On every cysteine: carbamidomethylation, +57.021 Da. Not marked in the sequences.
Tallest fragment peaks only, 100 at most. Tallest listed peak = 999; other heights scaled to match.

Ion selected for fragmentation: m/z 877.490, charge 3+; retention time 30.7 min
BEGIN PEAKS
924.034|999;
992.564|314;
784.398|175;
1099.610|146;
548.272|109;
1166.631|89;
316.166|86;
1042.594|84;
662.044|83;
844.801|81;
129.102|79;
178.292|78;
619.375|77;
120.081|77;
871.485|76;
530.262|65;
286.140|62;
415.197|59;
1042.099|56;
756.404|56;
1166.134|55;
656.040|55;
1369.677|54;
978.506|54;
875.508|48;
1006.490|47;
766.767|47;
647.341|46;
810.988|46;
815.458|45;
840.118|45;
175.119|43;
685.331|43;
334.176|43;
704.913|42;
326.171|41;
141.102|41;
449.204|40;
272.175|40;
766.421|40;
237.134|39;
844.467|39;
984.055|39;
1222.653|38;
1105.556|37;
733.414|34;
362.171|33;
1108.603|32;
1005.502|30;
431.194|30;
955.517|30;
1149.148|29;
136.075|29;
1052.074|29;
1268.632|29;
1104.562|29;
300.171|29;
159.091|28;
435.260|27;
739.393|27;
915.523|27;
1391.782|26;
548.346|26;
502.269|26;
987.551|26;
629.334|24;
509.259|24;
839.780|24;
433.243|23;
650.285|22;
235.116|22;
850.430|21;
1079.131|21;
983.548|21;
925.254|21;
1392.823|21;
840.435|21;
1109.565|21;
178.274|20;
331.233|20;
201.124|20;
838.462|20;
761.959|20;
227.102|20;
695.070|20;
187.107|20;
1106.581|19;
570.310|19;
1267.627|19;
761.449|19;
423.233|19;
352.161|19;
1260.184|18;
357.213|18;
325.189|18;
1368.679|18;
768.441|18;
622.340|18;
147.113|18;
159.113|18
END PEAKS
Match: VSFVDVHPEVIPVQLWGLVGQRR, almost certain
Modifications: none | Monoisotopic mass: 2629.4493 Da | Share of listed intensity explained: 63% | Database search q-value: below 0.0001 | Protein match: Tudor domain-containing protein 6 (Tdrd6, P61407) | Taxon: Mus musculus
Peak annotations: 175.119 is y(1) +R; 704.913 is y(12)++; 761.449 is y(13)++ +I; 810.988 is y(14)++ +V; 875.508 is y(15)++ +E; 924.034 is y(16)++ +P; 992.564 is y(17)++ +H; 1042.099 is y(18)++ +V; 1099.610 is y(19)++ +D; 1149.148 is y(20)++ +V; 815.458 is y(21)+++ +F; 844.467 is y(22)+++ +S; 187.107 is b(2) +VS; 334.176 is b(3) +F; 433.243 is b(4) +V; 548.272 is b(5) +D; 647.341 is b(6) +V; 784.398 is b(7) +H; 1109.565 is b(10) +PEV; 1222.653 is b(11) +I; 768.441 is y(7)-NH3; 1391.782 is y(12)-NH3; 915.523 is y(16)-NH3++; 984.055 is y(17)-NH3++; 316.166 is b(3)-H2O; 530.262 is b(5)-H2O; 629.334 is b(6)-H2O; 159.113 is a(2); 756.404 is a(7); 871.485 is p-H2O+++; 227.102 is internal PE; 237.134 is internal VH; 272.175 is internal LW-CO; 300.171 is internal LW; 325.189 is internal PVQ; 326.171 is internal PEV; 352.161 is internal DVH; 362.171 is internal FVD; 449.204 is internal SFVD; 120.081 is F immonium; 159.091 is W immonium; 844.801 is y(22)+++ isotope; 1042.594 is y(18)++ isotope

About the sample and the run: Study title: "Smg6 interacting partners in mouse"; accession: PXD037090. Species sampled: Mus musculus. Sample conditions: material: chromatoid body from testis; genotype: control (Smg6 floxed, Ngn3-Cre negative); extract: DDX4 immunoprecipitation (chromatoid body isolation). Proteins were digested with trypsin. For these measurements the instrument was LTQ Orbitrap Elite and fragmentation was done by HCD.